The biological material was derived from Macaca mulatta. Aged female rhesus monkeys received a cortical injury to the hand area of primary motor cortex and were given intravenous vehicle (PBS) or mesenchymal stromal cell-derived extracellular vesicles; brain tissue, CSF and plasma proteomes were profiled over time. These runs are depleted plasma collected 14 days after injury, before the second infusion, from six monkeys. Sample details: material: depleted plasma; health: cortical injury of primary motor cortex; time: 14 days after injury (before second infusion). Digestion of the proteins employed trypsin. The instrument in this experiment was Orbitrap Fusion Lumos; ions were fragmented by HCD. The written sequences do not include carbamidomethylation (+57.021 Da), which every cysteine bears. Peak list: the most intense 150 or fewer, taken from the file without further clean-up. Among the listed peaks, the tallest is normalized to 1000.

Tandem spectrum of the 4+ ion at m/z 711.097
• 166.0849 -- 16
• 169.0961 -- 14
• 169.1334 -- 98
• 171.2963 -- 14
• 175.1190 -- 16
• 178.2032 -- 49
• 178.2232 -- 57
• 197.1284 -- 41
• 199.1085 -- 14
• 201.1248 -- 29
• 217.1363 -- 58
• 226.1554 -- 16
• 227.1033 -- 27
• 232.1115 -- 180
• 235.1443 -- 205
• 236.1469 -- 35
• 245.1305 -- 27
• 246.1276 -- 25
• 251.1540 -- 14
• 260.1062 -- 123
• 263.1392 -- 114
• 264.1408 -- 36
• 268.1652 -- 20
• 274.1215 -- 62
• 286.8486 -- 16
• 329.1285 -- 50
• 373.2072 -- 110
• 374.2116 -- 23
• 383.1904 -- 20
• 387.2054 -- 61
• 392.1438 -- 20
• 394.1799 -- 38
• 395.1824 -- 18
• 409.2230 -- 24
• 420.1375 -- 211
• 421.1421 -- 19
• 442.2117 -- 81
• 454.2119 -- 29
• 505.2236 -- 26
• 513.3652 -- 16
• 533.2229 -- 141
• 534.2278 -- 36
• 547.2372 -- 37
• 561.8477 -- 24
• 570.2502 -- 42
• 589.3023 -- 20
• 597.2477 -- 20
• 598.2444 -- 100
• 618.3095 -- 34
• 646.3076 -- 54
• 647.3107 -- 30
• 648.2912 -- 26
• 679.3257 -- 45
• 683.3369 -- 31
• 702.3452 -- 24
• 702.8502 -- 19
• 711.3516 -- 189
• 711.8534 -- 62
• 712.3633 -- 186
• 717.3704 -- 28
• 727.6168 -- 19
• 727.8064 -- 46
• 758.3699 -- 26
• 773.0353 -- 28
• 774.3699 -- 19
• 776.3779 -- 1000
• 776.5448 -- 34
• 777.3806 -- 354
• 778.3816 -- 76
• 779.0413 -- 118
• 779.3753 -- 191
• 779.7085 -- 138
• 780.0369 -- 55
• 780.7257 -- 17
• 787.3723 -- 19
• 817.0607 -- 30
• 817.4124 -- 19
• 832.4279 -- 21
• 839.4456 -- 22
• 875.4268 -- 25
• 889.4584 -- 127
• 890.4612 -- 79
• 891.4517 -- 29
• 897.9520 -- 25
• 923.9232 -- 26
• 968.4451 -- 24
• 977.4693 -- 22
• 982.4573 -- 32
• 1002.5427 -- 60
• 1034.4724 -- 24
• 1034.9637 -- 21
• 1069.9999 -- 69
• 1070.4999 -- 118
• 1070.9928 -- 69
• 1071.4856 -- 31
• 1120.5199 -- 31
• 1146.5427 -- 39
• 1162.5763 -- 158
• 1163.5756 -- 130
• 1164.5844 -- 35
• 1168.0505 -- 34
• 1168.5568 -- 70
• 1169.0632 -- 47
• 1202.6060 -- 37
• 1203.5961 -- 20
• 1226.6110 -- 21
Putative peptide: YVMLPVADQYNCIKHYEGSTVPEK [90%]
Modified residues: only the fixed ones; Bond coverage: 10 of 23
Matched peaks: 235.1443 -> a2 | 236.1469 -> a2 iso1 | 245.1305 -> b2-H2O | 263.1392 -> b2 | 264.1408 -> b2 iso1 | 268.1652 -> int PVA | 373.2072 -> y3 | 374.2116 -> y3 iso1 | 383.1904 -> int PVAD | 394.1799 -> b3 | 395.1824 -> b3 iso1 | 717.3704 -> y7 | 774.3699 -> y13^2+ | 779.0413 -> y20^3+ | 779.3753 -> y20^3+ iso1 | 779.7085 -> y20^3+ iso2 | 780.0369 -> y20^3+ iso3 | 889.4584 -> b8 | 890.4612 -> b8 iso1 | 968.4451 -> y16-NH3^2+ | 1034.4724 -> y17^2+ | 1069.9999 -> y18^2+ | 1070.4999 -> y18^2+ iso1 | 1070.9928 -> y18^2+ iso2 | 1071.4856 -> y18^2+ iso3 | 1146.5427 -> y10 | 1162.5763 -> b10-H2O | 1163.5756 -> b10-H2O iso1 | 1164.5844 -> b10-H2O iso2 | 1168.0505 -> y20^2+ | 1168.5568 -> y20^2+ iso1 | 1169.0632 -> y20^2+ iso2
Further peaks fit a co-eluting peptide: CVCLLPPQCFK [z=2] - 260.1062 -> b2 | 420.1375 -> b3 | 454.2119 -> y3 | 533.2229 -> b4 | 646.3076 -> b5 | 679.3257 -> y5 | 776.3779 -> y6 | 1002.5427 -> y8